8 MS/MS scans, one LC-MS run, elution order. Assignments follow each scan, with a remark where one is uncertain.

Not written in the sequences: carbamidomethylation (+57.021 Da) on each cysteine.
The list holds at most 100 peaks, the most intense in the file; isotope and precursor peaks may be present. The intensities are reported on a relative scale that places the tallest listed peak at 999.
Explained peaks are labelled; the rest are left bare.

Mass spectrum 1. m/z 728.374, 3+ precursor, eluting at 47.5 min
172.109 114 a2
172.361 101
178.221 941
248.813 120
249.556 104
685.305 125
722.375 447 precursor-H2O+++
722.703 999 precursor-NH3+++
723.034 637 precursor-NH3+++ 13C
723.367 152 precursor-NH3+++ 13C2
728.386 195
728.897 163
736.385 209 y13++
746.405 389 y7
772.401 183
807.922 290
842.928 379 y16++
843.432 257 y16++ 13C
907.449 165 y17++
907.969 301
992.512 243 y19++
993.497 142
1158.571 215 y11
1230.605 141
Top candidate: QAGLEAAAK[GG]ATSSHPNSTSLK
P(correct): 0.90
Chemical formula: C90H151N29O34
Protein: E3 ubiquitin/ISG15 ligase TRIM25 (TRIM25, Q14258)
Location: 417-437
Species: Homo sapiens
Measured neutral mass: 2182.100 Da

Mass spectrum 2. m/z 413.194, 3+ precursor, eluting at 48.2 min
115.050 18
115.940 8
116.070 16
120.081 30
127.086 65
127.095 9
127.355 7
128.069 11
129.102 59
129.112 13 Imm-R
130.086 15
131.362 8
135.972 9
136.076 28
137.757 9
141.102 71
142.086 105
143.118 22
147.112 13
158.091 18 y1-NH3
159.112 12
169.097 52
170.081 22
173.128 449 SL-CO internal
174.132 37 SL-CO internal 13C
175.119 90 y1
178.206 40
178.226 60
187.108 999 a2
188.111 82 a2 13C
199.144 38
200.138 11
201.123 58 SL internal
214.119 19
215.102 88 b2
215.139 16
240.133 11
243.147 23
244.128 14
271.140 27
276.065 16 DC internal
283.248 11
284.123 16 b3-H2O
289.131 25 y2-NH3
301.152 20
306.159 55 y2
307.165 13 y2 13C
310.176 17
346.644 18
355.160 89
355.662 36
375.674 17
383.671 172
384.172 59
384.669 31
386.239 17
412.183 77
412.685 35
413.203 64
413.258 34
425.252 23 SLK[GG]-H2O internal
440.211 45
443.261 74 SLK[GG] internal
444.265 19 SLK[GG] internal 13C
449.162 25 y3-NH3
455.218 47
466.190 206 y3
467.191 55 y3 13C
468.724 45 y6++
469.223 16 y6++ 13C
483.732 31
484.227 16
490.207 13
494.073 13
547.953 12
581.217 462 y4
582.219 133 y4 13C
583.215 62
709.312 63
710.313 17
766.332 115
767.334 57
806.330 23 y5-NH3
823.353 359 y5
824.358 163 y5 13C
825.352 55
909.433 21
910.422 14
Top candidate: DVSLK[GG]DCMR
P(correct): 0.99
Chemical formula: C48H84N16O18S2
Protein: DNA mismatch repair protein Msh6 (MSH6, P52701)
Location: 1026-1034
Species: Homo sapiens
Measured neutral mass: 1236.560 Da

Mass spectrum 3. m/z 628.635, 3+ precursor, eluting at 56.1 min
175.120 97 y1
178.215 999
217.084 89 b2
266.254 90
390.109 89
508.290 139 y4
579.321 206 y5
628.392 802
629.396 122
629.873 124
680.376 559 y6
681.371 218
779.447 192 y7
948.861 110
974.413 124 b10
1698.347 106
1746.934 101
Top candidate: SEDGSGK[GG]GAAMVTAVAYR
P(correct): 0.90
Chemical formula: C77H126N24O29S
Protein: Hexokinase-2 (HK2, P52789)
Location: 445-462
Species: Homo sapiens
Measured neutral mass: 1882.883 Da

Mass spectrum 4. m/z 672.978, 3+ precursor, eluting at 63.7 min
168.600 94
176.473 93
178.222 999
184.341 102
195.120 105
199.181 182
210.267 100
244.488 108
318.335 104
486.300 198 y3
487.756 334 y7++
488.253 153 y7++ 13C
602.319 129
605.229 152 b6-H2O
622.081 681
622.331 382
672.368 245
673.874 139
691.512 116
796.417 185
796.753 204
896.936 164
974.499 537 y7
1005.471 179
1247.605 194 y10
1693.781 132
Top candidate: EDGGYTFTATPEDFPK[GG]K
P(correct): 0.55
Other possibilities: EDGGYTFTATPEDFPKK[GG] - 0.05
The site of the modification is ambiguous.
Measured neutral mass: 2015.912 Da

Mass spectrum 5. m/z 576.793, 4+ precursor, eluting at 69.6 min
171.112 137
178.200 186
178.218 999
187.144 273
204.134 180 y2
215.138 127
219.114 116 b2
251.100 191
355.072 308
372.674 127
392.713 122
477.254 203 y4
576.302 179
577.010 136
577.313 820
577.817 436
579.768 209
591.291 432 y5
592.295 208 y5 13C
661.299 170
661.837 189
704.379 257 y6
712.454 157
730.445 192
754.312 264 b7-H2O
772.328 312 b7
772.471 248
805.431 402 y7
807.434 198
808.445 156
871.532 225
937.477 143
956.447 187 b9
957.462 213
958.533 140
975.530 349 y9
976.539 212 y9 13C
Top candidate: FAEHGETLAMK[GG]GLTLNCLGK
P(correct): 0.90
Chemical formula: C99H162N28O31S2
Measured neutral mass: 2303.143 Da

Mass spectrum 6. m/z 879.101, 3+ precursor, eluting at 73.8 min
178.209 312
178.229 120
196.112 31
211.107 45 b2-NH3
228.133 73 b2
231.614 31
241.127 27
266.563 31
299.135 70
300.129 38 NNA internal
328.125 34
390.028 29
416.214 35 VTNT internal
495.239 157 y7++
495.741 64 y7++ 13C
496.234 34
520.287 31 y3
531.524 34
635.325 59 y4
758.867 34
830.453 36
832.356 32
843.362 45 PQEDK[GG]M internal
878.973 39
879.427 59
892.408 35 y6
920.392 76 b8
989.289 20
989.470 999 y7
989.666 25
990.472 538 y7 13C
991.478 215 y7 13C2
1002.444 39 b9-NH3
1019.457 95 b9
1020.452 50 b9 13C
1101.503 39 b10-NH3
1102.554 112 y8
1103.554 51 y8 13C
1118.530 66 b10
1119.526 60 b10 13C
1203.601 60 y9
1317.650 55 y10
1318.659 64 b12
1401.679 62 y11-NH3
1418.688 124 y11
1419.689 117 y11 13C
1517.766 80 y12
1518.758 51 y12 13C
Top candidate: INNACFEAVVVTNTIPQEDK[GG]MK
P(correct): 0.99
Chemical formula: C112H183N31O38S2
Protein: Ribose-phosphate pyrophosphokinase 1 (PRPS1, P60891)
Location: 261-282
Species: Homo sapiens
Measured neutral mass: 2634.281 Da

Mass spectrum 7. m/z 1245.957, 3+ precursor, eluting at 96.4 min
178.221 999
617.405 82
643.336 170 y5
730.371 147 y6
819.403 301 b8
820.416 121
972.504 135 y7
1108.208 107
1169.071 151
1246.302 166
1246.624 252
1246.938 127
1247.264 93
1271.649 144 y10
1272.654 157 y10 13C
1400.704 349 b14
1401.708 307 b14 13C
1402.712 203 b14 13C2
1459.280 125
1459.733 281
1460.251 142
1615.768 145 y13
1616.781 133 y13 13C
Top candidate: DGIEPGHIPGTVNIPFTDFLSQEGLEK[GG]SPEEIR
P(correct): 0.60
Measured neutral mass: 3734.849 Da

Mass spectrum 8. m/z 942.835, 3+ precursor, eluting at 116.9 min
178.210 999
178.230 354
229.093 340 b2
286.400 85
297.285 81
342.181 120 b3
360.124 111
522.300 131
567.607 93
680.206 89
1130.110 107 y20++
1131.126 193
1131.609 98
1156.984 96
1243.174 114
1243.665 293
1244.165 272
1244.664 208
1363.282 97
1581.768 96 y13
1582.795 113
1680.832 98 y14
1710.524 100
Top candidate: NNIPEPVVIGIVWSSVMSTVEWNKK
P(correct): 0.60
Measured neutral mass: 2825.483 Da

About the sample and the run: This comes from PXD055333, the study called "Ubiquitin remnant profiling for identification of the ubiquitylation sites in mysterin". The material is from Homo sapiens. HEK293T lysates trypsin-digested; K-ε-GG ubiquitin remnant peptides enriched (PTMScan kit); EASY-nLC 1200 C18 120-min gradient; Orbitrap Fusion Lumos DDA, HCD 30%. The proteins were cleaved with trypsin. The peptide ions were fragmented by HCD; the mass spectrometer was Orbitrap Fusion Lumos.